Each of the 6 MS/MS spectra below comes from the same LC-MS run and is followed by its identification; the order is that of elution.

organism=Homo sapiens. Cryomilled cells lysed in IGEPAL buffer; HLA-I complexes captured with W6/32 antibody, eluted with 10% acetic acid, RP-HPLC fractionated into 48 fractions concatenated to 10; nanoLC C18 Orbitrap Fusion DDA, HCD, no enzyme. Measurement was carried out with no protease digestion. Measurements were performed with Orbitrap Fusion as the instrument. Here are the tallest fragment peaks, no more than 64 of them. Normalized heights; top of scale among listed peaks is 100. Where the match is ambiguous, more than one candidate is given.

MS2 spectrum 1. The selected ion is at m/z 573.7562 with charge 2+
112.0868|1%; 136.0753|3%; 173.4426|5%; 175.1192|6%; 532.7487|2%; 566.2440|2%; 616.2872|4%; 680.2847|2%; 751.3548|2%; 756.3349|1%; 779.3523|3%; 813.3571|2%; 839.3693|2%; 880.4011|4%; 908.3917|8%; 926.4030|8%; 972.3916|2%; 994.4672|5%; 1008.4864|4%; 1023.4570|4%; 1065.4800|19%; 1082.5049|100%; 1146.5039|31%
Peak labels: {"precursor": 1146.5039, "b8-CH4SO": 908.3917, "y8-CH4SO": 926.4030, "y1": 175.1192, "b6-CH4SO": 616.2872, "b7-CH4SO": 779.3523, "Y immonium": 136.0753, "y7-CH4SO": 839.3693, "b6": 680.2847, "b8": 972.3916, "y6": 756.3349, "R-NH3 immonium": 112.0868}
What it could be:
- RSM[Oxidation]MSAYER (85%)

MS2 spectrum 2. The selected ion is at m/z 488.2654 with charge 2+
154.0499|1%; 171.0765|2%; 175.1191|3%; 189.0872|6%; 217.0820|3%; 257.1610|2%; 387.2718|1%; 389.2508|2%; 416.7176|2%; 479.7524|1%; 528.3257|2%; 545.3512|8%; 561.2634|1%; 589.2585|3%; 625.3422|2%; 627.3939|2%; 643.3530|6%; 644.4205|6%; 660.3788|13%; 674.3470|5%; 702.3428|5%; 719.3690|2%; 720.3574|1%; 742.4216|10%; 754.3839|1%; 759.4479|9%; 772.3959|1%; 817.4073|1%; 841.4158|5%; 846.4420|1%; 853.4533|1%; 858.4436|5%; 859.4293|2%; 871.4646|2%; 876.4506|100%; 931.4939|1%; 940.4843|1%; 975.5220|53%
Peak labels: {"precursor": 975.5220, "y6-NH3": 742.4216, "y6": 759.4479, "y5": 644.4205, "a2": 189.0872, "b7": 858.4436, "a6": 674.3470, "b6": 702.3428, "b7-NH3": 841.4158, "b5": 589.2585, "b2": 217.0820, "y5-NH3": 627.3939, "y7-NH3": 871.4646, "y2-NH3": 257.1610, "precursor-NH3^2+": 479.7524, "y3": 387.2718, "a5": 561.2634}
What it could be:
- SEDRTIRV (99%)

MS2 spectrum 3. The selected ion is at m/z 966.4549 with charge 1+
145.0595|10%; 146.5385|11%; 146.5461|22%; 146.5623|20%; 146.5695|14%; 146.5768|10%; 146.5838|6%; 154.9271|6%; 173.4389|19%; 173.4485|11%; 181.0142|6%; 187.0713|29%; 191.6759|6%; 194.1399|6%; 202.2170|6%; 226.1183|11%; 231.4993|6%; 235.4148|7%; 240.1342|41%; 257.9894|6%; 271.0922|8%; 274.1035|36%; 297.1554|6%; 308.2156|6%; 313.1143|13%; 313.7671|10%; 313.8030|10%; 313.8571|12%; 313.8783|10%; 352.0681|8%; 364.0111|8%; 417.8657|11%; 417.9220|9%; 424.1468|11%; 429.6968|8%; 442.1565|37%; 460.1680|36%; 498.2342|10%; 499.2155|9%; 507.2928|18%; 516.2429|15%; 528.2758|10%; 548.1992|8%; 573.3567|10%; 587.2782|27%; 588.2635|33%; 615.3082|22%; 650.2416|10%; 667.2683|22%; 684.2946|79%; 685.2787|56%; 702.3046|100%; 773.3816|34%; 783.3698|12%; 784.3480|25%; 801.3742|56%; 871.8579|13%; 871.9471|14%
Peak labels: {"b7": 702.3046, "b7-H2O": 684.2946, "b8": 801.3742, "b7-NH3": 685.2787, "b5-H2O": 442.1565, "b5": 460.1680, "b3": 274.1035, "a8": 773.3816, "b6": 588.2635, "b2": 187.0713, "b8-NH3": 784.3480, "y4": 507.2928, "b4-H2O": 313.1143, "b8-H2O": 783.3698, "int. SG": 145.0595}
What it could be:
- GESGEKNVF (99%)

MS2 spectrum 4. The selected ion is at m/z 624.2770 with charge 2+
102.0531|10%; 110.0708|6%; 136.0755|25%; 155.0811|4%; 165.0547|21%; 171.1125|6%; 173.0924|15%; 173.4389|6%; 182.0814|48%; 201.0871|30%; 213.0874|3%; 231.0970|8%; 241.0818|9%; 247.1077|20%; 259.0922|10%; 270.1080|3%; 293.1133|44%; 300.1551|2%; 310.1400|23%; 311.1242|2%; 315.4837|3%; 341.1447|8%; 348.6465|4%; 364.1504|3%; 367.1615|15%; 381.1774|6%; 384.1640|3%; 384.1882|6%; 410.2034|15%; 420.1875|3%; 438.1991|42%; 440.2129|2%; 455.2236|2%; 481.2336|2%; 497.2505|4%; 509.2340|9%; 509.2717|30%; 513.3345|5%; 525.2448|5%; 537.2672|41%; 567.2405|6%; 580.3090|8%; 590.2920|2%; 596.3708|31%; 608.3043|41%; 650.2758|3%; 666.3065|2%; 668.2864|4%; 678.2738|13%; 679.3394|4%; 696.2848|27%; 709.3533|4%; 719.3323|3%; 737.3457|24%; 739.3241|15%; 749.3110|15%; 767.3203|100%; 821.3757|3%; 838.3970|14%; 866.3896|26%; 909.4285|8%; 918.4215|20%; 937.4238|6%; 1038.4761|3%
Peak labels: {"b8": 767.3203, "y1": 182.0814, "y2-H2O": 293.1133, "int. PPDGA": 438.1991, "int. PPDGAV": 537.2672, "int. EA": 201.0871, "b7": 696.2848, "b9": 866.3896, "Y immonium": 136.0755, "int. PPD": 310.1400, "y9": 918.4215, "a8": 739.3241, "int. EA-CO": 173.0924, "b8-H2O": 749.3110, "int. PPDG": 367.1615, "a9": 838.3970, "b7-H2O": 678.2738, "a1": 102.0531, "b2": 259.0922, "b2-H2O": 241.0818, "a10": 909.4285, "int. PDGA": 341.1447, "a2": 231.0970, "b10": 937.4238, "int. AV": 171.1125, "int. APPD": 381.1774, "a7": 668.2864, "int. PDG": 270.1080, "y8": 821.3757, "y3-H2O": 364.1504, "int. PD": 213.0874, "y2": 311.1242, "int. PDGAV": 440.2129, "int. VAE": 300.1551, "y4": 481.2336}
What it could be:
- EEAPPDGAVAEY (99%)

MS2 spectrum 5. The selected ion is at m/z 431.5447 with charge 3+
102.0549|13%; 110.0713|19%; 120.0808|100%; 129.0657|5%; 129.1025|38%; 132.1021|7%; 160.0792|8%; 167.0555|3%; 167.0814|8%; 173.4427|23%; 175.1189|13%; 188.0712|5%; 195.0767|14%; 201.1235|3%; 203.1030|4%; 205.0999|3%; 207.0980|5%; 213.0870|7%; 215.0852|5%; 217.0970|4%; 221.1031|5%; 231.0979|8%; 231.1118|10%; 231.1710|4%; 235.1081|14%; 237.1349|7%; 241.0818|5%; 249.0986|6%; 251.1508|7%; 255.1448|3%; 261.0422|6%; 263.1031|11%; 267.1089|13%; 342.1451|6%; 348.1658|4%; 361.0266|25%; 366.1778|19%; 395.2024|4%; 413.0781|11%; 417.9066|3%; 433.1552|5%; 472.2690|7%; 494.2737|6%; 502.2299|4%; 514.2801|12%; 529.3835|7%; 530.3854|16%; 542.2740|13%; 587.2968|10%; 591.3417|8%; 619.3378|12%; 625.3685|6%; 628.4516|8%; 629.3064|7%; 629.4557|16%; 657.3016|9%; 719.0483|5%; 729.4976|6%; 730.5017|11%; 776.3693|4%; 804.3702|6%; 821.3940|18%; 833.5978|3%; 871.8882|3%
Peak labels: {"F immonium": 120.0808, "int. EHV": 366.1778, "H immonium": 110.0713, "a1": 102.0549, "int. FKEH": 542.2740, "a2": 231.0979, "y1": 132.1021, "y5": 625.3685, "int. KEHV": 494.2737, "b2-H2O": 241.0818, "int. KEH": 395.2024, "y2": 231.1710, "int. EHV-H2O": 348.1658}
What it could be:
- EEFDFKEHVI (90%)

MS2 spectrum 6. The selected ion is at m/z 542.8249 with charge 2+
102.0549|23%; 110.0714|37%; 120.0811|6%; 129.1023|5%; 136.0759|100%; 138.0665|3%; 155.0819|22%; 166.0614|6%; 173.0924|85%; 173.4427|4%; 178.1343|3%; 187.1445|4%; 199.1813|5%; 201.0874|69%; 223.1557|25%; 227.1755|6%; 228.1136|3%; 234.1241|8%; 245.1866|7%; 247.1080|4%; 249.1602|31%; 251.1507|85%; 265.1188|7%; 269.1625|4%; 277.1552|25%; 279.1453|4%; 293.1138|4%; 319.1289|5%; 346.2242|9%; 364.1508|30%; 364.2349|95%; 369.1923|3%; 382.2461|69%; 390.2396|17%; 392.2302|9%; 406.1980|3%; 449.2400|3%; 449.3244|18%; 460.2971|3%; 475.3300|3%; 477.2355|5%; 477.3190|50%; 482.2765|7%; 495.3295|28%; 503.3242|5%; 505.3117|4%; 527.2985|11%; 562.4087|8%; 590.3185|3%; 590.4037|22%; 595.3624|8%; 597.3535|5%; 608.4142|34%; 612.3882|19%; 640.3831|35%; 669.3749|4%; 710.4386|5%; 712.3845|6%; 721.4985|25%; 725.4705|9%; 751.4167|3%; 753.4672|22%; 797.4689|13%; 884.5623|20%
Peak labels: {"Y immonium": 136.0759, "y3-H2O": 364.2349, "int. LH": 251.1507, "a2": 173.0924, "y3": 382.2461, "b2": 201.0874, "y4-H2O": 477.3190, "H immonium": 110.0714, "y5": 608.4142, "int. YL-CO": 249.1602, "b3": 364.1508, "y4": 495.3295, "int. LH-CO": 223.1557, "y6": 721.4985, "int. YL": 277.1552, "E immonium": 102.0549, "y7": 884.5623, "int. YLI": 390.2396, "y2": 245.1866, "int. EY-CO": 265.1188, "y2-H2O": 227.1755, "int. YLIL": 503.3242, "b4": 477.2355, "int. EY": 293.1138, "a4": 449.2400, "b5": 590.3185, "int. EYL": 406.1980}
What it could be:
- AEYLILHLI (99%)